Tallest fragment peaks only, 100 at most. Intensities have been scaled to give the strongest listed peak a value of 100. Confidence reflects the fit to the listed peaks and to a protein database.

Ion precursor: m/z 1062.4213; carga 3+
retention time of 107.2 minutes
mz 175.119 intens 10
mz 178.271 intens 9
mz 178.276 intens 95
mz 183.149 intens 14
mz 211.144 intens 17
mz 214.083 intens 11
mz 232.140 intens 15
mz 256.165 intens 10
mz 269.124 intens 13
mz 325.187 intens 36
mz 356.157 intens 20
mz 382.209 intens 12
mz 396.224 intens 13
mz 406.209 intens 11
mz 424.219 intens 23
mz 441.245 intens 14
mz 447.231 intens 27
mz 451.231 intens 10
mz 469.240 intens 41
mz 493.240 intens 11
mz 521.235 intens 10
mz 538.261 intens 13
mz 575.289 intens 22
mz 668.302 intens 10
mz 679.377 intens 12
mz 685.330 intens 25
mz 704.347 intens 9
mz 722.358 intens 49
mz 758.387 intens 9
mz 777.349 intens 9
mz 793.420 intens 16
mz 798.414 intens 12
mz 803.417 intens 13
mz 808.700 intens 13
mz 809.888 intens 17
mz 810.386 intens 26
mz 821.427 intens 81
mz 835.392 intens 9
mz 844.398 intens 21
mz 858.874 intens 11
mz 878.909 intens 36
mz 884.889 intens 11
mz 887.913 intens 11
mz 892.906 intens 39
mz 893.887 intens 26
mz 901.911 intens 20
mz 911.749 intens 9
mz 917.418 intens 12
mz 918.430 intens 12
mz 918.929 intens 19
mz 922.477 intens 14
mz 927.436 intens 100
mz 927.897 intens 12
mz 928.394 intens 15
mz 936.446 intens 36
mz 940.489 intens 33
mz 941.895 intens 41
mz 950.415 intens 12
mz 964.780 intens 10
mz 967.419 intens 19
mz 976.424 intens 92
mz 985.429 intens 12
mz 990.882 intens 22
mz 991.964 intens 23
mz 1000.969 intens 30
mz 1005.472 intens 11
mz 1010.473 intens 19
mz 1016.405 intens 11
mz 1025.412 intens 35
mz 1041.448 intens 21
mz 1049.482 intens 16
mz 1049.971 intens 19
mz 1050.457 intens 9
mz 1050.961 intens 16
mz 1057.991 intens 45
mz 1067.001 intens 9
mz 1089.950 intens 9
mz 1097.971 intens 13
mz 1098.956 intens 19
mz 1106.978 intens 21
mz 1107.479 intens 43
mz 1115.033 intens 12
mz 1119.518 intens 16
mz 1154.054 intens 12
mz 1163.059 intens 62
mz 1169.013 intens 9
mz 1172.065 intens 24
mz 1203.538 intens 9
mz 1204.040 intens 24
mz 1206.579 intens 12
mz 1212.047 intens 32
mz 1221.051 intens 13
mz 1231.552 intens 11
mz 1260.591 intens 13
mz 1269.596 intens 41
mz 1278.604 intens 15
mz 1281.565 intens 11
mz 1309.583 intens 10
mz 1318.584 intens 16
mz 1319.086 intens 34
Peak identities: {"y1": 175.119, "y2": 232.140, "y4": 447.231, "y5": 575.289, "y6": 722.358, "y7": 821.427, "y8": 936.446, "y14++": 858.874, "b3": 256.165, "b8": 777.349, "y6-H2O": 704.347, "y7-H2O": 803.417, "y9-H3PO4": 1005.472, "y10-H3PO4": 1119.518, "y14-H3PO4++": 809.888, "y17-H3PO4++": 1025.412, "y18-H3PO4++": 1098.956, "b5-H2O": 382.209, "b6-H3PO4": 469.240, "b8-H3PO4": 679.377, "b9-H3PO4": 793.420, "b10-H3PO4": 940.489, "int PLN": 325.187, "y14-H3PO4++ isotope": 810.386}
Likeliest peptide: AAIGSS(ph)PLNFPS(ph)S(ph)SQRQNS(ph)DVFQSQGR
Assignment confidence: possible
Alternatives: AAIGS(ph)SPLNFPS(ph)S(ph)SQRQNS(ph)DVFQSQGR (possible)
Localization is not certain.
Protein match: DNA replication licensing factor MCM4 (MCM4, P30665)
Location: 64-90

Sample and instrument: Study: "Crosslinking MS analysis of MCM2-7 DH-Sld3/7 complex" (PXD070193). The sample is from Saccharomyces cerevisiae. Conditions of this sample: run type: fraction series; material: purified MCM2-7 double hexamer-Sld3/Sld7 protein complex; treatment: BS3 crosslinking; dose: 5 mM BS3; extract: tryptic peptides, size exclusion enriched crosslinked peptides; fraction: SEC fraction 10. Peptides were produced with trypsin as the protease. The instrument used was Orbitrap Fusion Lumos.